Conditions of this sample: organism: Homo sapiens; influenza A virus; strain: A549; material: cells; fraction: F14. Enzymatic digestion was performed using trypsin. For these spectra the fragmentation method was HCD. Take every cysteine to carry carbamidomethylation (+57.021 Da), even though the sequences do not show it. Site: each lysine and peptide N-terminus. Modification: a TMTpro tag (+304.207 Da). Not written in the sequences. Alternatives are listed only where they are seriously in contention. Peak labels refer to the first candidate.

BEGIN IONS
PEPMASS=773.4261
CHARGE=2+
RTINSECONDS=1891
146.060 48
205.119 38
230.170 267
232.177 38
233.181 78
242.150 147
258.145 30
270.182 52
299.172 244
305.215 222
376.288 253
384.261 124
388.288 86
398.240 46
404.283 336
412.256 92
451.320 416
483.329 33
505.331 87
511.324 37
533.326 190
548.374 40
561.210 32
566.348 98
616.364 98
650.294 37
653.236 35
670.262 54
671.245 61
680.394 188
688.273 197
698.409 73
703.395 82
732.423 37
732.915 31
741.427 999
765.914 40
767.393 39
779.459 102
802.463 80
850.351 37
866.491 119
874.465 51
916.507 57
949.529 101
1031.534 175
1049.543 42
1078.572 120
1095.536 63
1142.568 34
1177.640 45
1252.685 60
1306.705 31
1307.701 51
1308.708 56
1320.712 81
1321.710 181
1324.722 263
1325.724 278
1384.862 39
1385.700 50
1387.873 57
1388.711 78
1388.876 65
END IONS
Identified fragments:
451.320  y1
566.348  y2
680.394  y3
779.459  y4
866.491  y5
1142.568  y7
404.283  b1
533.326  b2
767.393  b4
1095.536  b7
949.529  y6-CH4SO
1078.572  y7-CH4SO
616.364  b3-CH4SO
703.395  b4-CH4SO
802.463  b5-CH4SO
916.507  b6-CH4SO
1031.534  b7-CH4SO
376.288  a1
505.331  a2
741.427  precursor-CH4SO^2
305.215  intact tag
Putative peptide: VEM(ox)SVNDK
Reliability: confident
Lower-ranked matches: none
Modifications: oxidation on M3; Error: +0.7 ppm; Explained intensity: 53%; Cleavages seen: 7 of 7; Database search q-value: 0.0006; Protein's organism: Homo sapiens